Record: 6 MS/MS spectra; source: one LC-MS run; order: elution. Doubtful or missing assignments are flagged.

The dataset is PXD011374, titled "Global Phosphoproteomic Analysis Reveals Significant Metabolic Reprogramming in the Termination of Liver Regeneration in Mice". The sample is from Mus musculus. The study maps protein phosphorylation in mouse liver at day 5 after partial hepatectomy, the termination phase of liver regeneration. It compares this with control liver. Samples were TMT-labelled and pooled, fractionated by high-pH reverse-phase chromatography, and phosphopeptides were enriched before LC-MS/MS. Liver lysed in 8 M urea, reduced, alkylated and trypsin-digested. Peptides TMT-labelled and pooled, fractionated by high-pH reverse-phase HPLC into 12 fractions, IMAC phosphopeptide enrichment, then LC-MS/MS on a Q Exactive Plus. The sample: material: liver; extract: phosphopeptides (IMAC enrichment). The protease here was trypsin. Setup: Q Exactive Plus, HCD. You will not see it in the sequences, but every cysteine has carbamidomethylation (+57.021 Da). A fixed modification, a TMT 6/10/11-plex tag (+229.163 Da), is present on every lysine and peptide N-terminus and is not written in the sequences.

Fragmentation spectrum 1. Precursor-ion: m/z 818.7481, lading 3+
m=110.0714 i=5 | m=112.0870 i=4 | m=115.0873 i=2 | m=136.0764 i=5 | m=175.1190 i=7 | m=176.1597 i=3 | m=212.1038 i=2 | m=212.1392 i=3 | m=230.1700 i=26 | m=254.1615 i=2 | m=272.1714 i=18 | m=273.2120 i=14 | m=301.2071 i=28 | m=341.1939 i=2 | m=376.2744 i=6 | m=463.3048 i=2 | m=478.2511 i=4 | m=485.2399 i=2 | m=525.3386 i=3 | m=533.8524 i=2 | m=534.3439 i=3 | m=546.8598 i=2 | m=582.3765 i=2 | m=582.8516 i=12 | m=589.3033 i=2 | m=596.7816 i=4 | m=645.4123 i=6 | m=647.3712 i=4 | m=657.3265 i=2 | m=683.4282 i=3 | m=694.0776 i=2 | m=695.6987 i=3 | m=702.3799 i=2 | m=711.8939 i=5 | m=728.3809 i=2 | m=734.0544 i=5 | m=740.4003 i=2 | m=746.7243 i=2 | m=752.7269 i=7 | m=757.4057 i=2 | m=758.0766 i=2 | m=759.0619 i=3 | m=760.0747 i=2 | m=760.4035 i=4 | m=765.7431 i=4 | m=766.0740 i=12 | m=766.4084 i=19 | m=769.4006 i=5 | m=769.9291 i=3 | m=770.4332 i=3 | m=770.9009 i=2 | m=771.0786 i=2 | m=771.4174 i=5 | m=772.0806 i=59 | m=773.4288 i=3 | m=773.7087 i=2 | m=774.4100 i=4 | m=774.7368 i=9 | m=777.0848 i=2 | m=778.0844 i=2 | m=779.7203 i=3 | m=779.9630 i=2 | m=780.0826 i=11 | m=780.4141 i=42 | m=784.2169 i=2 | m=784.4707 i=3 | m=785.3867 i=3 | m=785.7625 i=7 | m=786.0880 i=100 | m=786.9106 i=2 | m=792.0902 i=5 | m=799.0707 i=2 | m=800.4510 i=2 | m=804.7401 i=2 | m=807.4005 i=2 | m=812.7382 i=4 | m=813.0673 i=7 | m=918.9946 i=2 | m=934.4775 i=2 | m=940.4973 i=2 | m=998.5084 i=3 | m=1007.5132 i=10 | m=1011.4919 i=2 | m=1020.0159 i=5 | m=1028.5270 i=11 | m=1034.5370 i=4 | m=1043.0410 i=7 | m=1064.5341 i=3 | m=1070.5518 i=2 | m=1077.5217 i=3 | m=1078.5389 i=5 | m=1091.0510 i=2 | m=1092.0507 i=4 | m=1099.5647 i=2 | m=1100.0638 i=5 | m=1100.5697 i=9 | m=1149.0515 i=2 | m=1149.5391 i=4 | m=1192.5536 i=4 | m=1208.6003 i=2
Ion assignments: 175.1190 y1 +R | 272.1714 y2 +P | 1077.5217 y17++ | 301.2071 b1 +A | 582.3765 b4 +PAL | 683.4282 b5 +T | 525.3386 b8++ +PIR | 582.8516 b9++ +D | 647.3712 b10++ +E | 711.8939 b11++ +E | 254.1615 y2-H2O | 341.1939 y3-H3PO4 | 478.2511 y4-H3PO4 | 934.4775 y7-H3PO4 | 1192.5536 y9-H3PO4 | 596.7816 y9-H3PO4++ | 1028.5270 y17-H3PO4++ | 1043.0410 b16-H3PO4++ | 273.2120 a1 | 786.0880 precursor-H3PO4+++ | 812.7382 precursor-H2O+++ | 813.0673 precursor-NH3+++ | 110.0714 H immonium | 112.0870 R-NH3 immonium | 230.1700 intact tag
Top hit: APALTPIRDEEWNRHS[Phospho]PR (prob. 0.99)

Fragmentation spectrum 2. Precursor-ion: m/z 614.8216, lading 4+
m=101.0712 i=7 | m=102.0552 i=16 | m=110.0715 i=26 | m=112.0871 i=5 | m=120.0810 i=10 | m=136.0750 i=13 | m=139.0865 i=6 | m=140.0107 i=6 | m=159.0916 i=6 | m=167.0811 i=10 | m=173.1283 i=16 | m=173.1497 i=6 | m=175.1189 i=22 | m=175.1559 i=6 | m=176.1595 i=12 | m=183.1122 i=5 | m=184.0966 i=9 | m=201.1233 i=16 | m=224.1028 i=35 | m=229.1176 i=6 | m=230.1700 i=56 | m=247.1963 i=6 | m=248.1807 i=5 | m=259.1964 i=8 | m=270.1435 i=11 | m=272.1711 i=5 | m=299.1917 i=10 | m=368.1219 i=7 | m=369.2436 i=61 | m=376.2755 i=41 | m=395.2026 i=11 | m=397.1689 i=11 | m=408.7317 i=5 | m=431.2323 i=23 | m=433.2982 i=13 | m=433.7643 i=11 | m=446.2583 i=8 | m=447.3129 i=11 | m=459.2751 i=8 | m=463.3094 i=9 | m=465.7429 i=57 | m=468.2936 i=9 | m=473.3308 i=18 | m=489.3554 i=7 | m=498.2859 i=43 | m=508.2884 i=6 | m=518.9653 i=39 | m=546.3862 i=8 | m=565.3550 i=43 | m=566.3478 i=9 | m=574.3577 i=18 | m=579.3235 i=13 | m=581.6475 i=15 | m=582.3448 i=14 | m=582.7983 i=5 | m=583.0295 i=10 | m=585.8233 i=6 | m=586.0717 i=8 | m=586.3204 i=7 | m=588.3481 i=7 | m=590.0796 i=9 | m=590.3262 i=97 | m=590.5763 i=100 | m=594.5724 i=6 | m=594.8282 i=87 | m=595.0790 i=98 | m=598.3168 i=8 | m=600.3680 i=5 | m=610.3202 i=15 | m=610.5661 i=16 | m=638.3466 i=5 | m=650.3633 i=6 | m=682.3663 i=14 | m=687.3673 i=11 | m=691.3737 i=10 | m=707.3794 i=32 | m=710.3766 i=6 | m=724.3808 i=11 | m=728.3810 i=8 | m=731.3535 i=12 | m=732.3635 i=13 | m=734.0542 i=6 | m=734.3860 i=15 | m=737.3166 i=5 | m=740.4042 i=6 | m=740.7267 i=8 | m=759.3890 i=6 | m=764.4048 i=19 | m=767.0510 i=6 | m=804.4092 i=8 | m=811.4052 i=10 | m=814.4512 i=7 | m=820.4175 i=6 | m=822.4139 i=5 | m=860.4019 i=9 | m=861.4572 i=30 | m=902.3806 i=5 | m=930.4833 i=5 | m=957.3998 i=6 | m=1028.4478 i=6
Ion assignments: 175.1189 y1 +R | 272.1711 y2 +P | 468.2936 y4 +VP | 369.2436 y6++ +LR | 433.7643 y7++ +E | 498.2859 y8++ +E | 518.9653 y11+++ +SKD | 638.3466 y15+++ | 687.3673 y16+++ +F | 397.1689 b1 +S[Phospho] | 902.3806 b6 | 731.3535 b9++ +SKD | 860.4019 b11++ +EE | 446.2583 b2-H3PO4 | 804.4092 b6-H3PO4 | 682.3663 b9-H3PO4++ | 811.4052 b11-H3PO4++ | 590.3262 precursor-H3PO4++++ | 610.3202 precursor-H2O++++ | 610.5661 precursor-NH3++++ | 102.0552 E immonium | 112.0871 R-NH3 immonium | 120.0810 F immonium | 230.1700 intact tag | 590.5763 precursor-H3PO4++++ 13C
Top hit: S[Phospho]FAATDSKDEELRVPPR (prob. 0.98)

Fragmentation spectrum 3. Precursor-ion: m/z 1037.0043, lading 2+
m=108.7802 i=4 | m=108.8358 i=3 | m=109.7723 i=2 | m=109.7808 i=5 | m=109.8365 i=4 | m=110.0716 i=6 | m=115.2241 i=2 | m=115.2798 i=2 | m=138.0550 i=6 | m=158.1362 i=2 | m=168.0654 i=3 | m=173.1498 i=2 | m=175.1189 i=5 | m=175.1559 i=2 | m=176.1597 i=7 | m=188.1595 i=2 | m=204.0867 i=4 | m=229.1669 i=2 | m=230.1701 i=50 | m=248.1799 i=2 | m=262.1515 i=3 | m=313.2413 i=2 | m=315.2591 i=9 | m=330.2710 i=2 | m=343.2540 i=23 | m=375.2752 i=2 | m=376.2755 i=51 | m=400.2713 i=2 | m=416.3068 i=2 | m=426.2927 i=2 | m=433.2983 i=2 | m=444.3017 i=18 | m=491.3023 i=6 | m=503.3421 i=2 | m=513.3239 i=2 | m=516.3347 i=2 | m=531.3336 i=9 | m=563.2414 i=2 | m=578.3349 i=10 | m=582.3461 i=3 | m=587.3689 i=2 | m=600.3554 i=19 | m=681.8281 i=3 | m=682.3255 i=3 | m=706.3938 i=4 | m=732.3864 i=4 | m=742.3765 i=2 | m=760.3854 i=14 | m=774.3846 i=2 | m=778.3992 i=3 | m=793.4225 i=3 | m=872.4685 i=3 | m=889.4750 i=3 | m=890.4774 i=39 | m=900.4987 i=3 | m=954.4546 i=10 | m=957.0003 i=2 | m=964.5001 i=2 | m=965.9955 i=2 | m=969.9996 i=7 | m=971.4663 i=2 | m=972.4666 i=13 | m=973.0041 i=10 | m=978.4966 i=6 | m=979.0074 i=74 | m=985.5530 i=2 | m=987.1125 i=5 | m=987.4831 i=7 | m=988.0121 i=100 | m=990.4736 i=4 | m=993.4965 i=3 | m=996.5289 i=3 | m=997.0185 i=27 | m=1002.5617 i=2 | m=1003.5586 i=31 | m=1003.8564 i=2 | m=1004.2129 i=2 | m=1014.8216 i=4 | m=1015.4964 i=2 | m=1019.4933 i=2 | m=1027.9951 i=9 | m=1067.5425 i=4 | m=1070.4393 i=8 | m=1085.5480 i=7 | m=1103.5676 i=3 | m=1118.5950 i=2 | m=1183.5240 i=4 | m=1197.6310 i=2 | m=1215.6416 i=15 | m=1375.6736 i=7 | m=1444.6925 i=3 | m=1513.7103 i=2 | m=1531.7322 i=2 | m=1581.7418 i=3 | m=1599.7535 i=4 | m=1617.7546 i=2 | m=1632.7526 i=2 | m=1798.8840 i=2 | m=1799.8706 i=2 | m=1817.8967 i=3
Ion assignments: 376.2755 y1 +K | 491.3023 y2 +D | 578.3349 y3 +S | 706.3938 y4 +Q | 793.4225 y5 +S | 890.4774 y6 +P | 1003.5586 y7 +L | 1118.5950 y8 +D | 1215.6416 y9 +P | 1375.6736 y10 +C | 343.2540 b1 +L | 444.3017 b2 +T | 531.3336 b3 +S | 1070.4393 b7 | 1183.5240 b8 +L | 872.4685 y6-H2O | 985.5530 y7-H2O | 1197.6310 y9-H2O | 1444.6925 y11-H3PO4 | 1531.7322 y12-H3PO4 | 426.2927 b2-H2O | 513.3239 b3-H2O | 600.3554 b4-H3PO4 | 760.3854 b5-H3PO4 | 972.4666 b7-H3PO4 | 1085.5480 b8-H3PO4 | 1599.7535 b13-H3PO4 | 315.2591 a1 | 416.3068 a2 | 503.3421 a3 | 988.0121 precursor-H3PO4++ | 1027.9951 precursor-H2O++ | 230.1701 intact tag
Top hit: LTSS[Phospho]CPDLPSQSDK (prob. 0.99)

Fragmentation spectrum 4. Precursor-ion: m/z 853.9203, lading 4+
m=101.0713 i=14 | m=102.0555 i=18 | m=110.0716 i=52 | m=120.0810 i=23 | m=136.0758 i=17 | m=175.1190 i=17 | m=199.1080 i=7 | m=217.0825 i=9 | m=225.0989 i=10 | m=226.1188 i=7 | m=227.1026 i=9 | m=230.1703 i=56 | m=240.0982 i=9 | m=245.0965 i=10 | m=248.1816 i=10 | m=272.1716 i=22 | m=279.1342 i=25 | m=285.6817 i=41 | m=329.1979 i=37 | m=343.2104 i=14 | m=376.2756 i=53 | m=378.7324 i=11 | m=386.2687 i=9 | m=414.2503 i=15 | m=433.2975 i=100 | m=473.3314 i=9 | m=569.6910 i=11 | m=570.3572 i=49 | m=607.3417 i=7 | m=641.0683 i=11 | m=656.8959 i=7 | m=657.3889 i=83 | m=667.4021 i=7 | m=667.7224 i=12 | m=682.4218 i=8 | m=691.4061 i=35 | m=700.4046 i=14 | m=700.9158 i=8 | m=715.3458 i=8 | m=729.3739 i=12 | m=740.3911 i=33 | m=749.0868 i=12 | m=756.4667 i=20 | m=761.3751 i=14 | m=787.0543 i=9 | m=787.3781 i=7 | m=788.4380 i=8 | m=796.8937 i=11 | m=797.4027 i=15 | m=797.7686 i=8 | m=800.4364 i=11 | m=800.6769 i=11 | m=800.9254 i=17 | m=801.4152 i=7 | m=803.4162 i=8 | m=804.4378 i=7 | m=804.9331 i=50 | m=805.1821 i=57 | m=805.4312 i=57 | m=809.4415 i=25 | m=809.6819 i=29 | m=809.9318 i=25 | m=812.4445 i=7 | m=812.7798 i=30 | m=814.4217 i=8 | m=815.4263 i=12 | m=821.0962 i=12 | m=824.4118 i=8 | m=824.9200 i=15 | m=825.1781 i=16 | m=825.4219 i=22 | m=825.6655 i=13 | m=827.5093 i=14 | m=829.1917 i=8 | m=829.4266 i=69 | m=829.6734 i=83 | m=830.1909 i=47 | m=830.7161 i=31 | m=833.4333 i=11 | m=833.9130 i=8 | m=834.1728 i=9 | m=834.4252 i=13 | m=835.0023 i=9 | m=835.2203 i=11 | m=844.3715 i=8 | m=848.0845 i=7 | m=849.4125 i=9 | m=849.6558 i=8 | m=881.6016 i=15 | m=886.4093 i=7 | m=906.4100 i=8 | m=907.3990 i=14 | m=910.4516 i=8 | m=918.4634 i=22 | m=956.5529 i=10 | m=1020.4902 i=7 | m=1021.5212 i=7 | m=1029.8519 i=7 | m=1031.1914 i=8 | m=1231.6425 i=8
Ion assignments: 376.2756 y1 +K | 433.2975 y2 +G | 570.3572 y3 +H | 285.6817 y3++ | 657.3889 y4 +S | 329.1979 y4++ | 756.4667 y5 +V | 378.7324 y5++ | 414.2503 y6++ +A | 918.4634 y15++ | 849.4125 y19+++ | 386.2687 b1 +R | 886.4093 b19+++ | 682.4218 b4-H2O | 656.8959 b8-H3PO4++ | 740.3911 b9-H3PO4++ | 829.4266 precursor-H3PO4++++ | 849.6558 precursor-NH3++++ | 101.0713 Q immonium | 102.0555 E immonium | 110.0716 H immonium | 120.0810 F immonium | 230.1703 intact tag | 829.6734 precursor-H3PO4++++ 13C
Top hit: RINSS[Phospho]GKES[Phospho]PGSSEFFQEAVSHGK (prob. 0.55); RINS[Phospho]SGKES[Phospho]PGSSEFFQEAVSHGK (prob. 0.35)
Same sequence; the site is what is uncertain.

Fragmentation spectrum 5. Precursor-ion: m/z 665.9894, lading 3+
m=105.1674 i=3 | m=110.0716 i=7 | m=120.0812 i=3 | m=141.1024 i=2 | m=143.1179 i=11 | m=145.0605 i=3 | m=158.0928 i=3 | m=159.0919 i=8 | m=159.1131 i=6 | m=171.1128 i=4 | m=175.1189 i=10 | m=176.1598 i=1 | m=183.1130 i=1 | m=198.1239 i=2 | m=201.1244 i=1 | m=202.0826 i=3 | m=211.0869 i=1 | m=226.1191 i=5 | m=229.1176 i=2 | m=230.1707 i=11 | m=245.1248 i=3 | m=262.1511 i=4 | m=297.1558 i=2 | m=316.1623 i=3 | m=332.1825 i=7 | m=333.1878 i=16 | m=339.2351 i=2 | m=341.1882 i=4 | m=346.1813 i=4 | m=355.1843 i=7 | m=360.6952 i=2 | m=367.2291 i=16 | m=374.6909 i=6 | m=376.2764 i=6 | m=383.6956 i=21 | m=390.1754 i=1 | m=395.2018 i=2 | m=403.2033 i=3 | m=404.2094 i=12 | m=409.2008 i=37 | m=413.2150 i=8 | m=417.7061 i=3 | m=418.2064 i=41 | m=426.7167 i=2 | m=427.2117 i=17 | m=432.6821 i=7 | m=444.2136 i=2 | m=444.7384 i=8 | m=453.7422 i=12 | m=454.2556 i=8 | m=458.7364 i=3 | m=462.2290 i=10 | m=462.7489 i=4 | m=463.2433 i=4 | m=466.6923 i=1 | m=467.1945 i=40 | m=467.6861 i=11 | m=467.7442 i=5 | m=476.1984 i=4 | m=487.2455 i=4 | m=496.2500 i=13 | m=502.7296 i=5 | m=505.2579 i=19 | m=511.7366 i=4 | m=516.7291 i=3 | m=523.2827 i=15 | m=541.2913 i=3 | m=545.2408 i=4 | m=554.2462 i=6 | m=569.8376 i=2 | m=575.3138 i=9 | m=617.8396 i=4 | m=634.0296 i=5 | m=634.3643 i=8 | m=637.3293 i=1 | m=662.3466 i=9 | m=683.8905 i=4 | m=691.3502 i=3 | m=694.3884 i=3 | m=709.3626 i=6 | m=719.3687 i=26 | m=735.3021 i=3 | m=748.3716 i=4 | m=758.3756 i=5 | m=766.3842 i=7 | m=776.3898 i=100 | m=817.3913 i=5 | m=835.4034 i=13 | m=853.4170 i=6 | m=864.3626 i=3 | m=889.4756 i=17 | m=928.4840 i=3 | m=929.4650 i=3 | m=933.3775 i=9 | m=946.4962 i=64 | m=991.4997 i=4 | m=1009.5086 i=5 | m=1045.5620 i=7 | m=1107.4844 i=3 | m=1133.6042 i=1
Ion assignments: 175.1189 y1 +R | 262.1511 y2 +S | 333.1878 y3 +A | 462.2290 y4 +E | 575.3138 y5 +L | 662.3466 y6 +S | 719.3687 y7 +G | 776.3898 y8 +G | 889.4756 y9 +L | 946.4962 y10 +G | 1045.5620 y11 +V | 523.2827 y11++ | 367.2291 b1 +H | 864.3626 b5 | 432.6821 b5++ | 476.1984 b6++ +S | 1107.4844 b8 +VG | 554.2462 b8++ | 158.0928 y1-NH3 | 245.1248 y2-NH3 | 316.1623 y3-NH3 | 758.3756 y8-H2O | 928.4840 y10-H2O | 929.4650 y10-NH3 | 709.3626 b4-H3PO4 | 355.1843 b4-H3PO4++ | 766.3842 b5-H3PO4 | 383.6956 b5-H3PO4++ | 853.4170 b6-H3PO4 | 933.3775 b6-H2O | 427.2117 b6-H3PO4++ | 467.1945 b6-H2O++ | 516.7291 b7-H2O++ | 1009.5086 b8-H3PO4 | 505.2579 b8-H3PO4++ | 545.2408 b8-H2O++ | 339.2351 a1 | 143.1179 GL-CO internal | 145.0605 GS internal | 171.1128 GL internal | 183.1130 SL-H2O internal | 201.1244 SL internal | 202.0826 GGS internal | 110.0716 H immonium | 159.0919 W immonium | 230.1707 intact tag
Top hit: HSS[Phospho]WGSVGLGGSLEASR (prob. 0.90); HS[Phospho]SWGSVGLGGSLEASR (prob. 0.10)
Same sequence; the site is what is uncertain.

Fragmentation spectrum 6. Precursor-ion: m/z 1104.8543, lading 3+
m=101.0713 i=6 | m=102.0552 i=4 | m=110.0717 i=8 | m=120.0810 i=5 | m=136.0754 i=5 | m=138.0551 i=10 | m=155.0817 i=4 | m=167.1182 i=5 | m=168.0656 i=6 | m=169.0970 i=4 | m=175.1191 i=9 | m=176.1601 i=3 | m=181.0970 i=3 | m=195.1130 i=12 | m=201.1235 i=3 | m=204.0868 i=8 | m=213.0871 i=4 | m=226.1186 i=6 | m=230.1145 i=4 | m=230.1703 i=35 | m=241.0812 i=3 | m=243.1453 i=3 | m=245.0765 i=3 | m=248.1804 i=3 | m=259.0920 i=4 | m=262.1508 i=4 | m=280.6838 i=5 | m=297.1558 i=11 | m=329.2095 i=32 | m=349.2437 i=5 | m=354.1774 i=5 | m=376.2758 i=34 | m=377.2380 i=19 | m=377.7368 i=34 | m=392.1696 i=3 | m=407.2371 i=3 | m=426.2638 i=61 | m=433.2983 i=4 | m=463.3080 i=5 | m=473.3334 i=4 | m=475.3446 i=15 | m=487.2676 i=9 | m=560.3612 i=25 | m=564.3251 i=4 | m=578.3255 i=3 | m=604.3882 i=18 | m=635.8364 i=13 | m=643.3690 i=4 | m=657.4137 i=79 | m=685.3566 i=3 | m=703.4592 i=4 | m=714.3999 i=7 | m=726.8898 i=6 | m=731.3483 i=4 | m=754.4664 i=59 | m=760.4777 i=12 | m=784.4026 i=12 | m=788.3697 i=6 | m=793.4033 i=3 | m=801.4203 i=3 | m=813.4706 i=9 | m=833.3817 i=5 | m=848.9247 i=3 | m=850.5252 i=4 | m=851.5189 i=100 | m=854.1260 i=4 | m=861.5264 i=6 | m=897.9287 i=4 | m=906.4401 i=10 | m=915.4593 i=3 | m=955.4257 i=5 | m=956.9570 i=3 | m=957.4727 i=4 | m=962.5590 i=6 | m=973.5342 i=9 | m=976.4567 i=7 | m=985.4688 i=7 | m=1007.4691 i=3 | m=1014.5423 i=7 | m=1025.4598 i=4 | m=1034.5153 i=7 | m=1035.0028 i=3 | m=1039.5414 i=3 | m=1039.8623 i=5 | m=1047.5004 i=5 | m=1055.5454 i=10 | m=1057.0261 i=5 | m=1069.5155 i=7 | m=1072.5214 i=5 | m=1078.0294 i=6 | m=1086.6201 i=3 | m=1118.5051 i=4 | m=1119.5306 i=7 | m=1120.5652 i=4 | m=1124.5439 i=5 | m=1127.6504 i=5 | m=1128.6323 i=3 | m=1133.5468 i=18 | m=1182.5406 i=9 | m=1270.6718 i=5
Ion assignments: 376.2758 y1 +K | 463.3080 y2 +S | 560.3612 y3 +P | 280.6838 y3++ | 657.4137 y4 +P | 329.2095 y4++ | 754.4664 y5 +P | 377.7368 y5++ | 851.5189 y6 +P | 426.2638 y6++ | 377.2380 b1 +F | 973.5342 b6 | 487.2676 b6++ | 1086.6201 b7 +L | 962.5590 y7-NH3 | 578.3255 b8-H3PO4++ | 1270.6718 b9-H3PO4 | 635.8364 b9-H3PO4++ | 955.4257 b14-H3PO4++ | 1118.5051 b18-H3PO4++ | 1182.5406 b19-H3PO4++ | 349.2437 a1 | 155.0817 GP internal | 167.1182 PP-CO internal | 169.0970 PA internal | 195.1130 PP internal | 226.1186 QP internal | 245.0765 ED internal | 297.1558 PAQ internal | 354.1774 GPAQ internal | 101.0713 Q immonium | 102.0552 E immonium | 120.0810 F immonium | 230.1703 intact tag
Top hit: FPVREDLS[Phospho]DVT[Phospho]DEDTGPAQPPPPSK (prob. 0.85); FPVREDLS[Phospho]DVTDEDT[Phospho]GPAQPPPPSK (prob. 0.15)
Same sequence; the site is what is uncertain.